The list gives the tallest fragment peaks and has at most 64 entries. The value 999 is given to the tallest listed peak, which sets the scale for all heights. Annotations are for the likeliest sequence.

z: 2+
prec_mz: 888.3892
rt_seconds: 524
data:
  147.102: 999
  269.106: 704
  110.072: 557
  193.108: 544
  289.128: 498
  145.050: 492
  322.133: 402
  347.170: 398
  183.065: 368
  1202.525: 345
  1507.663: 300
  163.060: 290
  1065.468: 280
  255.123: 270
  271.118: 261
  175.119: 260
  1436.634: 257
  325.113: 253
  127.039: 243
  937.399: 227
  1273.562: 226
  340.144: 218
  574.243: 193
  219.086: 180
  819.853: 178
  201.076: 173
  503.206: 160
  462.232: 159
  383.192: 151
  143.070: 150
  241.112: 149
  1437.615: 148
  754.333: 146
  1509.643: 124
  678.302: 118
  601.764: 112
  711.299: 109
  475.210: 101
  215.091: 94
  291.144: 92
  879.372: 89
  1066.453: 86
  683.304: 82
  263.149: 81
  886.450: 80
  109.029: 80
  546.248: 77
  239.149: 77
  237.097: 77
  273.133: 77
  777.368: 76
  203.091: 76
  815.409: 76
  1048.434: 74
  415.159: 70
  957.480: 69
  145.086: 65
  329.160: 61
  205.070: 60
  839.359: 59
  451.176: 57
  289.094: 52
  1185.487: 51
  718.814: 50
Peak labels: 175.119 = y1 +R, 462.232 = y4 +ASE, 678.302 = y6 +SE, 777.368 = y7 +V, 937.399 = y8 +C[Carbamidomethyl], 1065.468 = y9 +Q, 1202.525 = y10 +H, 601.764 = y10^2, 1273.562 = y11 +A, 1436.634 = y12 +Y, 718.814 = y12^2, 1507.663 = y13 +A, 754.333 = y13^2, 819.853 = y14^2 +M, 269.106 = b2 +HM, 340.144 = b3 +A, 503.206 = b4 +Y, 574.243 = b5 +A, 711.299 = b6 +H, 839.359 = b7 +Q, 1185.487 = b10 +C[Carbamidomethyl]VS, 1048.434 = y9-NH3, 322.133 = b3-H2O, 241.112 = a2, 475.210 = a4, 546.248 = a5, 683.304 = a6, 879.372 = precursor-H2O^2, 289.094 = int QC[Carbamidomethyl], 110.072 = Imm-H
Best match: HMAYAHQC[Carbamidomethyl]VSEASER
Estimated confidence: 99%
Theoretical neutral mass: 1774.7515 Da | Explained intensity: 46% | Bonds covered: 12 of 14 | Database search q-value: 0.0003

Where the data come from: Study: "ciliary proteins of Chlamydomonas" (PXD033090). Derived from Chlamydomonas reinhardtii. Recorded for this sample: strain: 21gr (CC-1690, mt+); genotype: wild type; material: cilia. Protease: trypsin. Acquisition details: instrument Q Exactive HF, fragmentation HCD.